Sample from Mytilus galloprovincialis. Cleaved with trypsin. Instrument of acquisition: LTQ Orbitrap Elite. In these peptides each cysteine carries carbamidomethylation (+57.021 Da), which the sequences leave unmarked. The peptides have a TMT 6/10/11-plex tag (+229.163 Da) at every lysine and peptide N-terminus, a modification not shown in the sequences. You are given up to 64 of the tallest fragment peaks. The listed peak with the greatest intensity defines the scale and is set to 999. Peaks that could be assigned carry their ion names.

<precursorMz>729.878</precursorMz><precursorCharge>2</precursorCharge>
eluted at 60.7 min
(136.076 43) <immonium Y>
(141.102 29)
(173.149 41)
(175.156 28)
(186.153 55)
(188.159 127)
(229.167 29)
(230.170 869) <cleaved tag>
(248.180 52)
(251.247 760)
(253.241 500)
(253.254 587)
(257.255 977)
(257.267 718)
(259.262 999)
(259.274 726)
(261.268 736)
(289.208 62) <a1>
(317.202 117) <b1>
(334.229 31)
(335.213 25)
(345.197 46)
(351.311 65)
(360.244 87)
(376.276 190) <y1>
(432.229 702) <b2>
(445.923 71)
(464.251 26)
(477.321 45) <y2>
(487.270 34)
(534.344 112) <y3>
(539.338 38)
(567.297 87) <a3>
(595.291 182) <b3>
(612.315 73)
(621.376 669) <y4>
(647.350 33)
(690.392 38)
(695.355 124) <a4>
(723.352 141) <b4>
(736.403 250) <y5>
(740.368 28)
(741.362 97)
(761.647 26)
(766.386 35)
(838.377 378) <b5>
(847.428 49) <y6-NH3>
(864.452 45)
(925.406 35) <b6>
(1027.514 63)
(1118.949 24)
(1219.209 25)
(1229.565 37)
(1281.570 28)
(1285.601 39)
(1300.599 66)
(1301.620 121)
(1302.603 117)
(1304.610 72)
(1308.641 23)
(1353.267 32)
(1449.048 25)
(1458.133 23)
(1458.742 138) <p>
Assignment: SDYQN(deam)SGTK - firm, 99%
Mods: deamidation on N5; Elemental formula: C56[13C]8H101N13[15N]2O23; Calculated monoisotopic mass: 1457.7404 Da; Explained intensity: 35%; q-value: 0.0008